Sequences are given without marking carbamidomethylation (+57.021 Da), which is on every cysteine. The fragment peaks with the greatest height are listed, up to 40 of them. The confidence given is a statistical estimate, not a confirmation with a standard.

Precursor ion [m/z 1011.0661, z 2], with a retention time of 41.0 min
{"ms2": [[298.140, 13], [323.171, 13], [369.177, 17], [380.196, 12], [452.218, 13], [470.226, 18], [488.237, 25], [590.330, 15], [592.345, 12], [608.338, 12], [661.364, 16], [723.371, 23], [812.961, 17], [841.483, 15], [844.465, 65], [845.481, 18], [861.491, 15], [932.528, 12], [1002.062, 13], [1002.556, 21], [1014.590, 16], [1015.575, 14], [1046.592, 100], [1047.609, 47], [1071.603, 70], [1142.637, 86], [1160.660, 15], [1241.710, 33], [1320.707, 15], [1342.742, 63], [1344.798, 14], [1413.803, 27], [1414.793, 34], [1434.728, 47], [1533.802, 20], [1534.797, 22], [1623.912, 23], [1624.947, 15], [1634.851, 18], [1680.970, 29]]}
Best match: GPSVGPIATVAGGLPAVISAMR (prob. 90%)
Modifications: none | Share of listed intensity explained: 50% | Cleavages seen: 9 of 21 | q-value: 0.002 | From protein: Oxidoreductase alpha (Molybdopterin) subunit (MXAN_4341, Q1D4A9) | Organism: Myxococcus xanthus | Order taken from the database: G1-V4, P6-I7, G13-L14, P15-R22
Fragment matches: y8 (844.465), y10 +GL (1014.590), y11 +G (1071.603), y12 +A (1142.637), y13 +V (1241.710), y14 +T (1342.742), y15 +A (1413.803), y17 +PI (1623.912), y18 +G (1680.970), b7 (608.338), b4-H2O (323.171), b5-H2O (380.196), b7-H2O (590.330), b8-H2O (661.364), b10-H2O (861.491), b11-H2O (932.528), precursor-H2O^2+ (1002.062), precursor-NH3^2+ (1002.556)

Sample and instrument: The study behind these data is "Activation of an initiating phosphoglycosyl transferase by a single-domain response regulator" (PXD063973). Sample species: Myxococcus xanthus DK 1622. Protease: trypsin. Mass spectrometer: Orbitrap Exploris 480. Fragmentation method: HCD.